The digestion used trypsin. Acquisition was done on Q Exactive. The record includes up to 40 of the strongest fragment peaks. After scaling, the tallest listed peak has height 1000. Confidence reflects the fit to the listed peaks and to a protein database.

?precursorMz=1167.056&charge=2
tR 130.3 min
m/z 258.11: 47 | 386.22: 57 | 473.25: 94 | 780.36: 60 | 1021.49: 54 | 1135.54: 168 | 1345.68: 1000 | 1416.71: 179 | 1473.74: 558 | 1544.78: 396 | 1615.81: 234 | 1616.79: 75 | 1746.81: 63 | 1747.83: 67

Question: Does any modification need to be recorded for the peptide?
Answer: Yes; carbamidomethylation on C17.

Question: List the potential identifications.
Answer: GEALSEMAAGAPINQIC(cam)FSPNR [firm, 99%]

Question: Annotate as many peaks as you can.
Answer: y3 = 386.22; y4 = 473.25; y6 = 780.36; y8 = 1021.49; y9 = 1135.54; y11 = 1345.68; y12 = 1416.71; y13 = 1473.74; y14 = 1544.78; y15 = 1615.81; b3 = 258.11

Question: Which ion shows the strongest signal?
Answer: m/z 1345.68 corresponds to y11, i.e. the last 11 residues (PINQICFSPNR), charge 1+.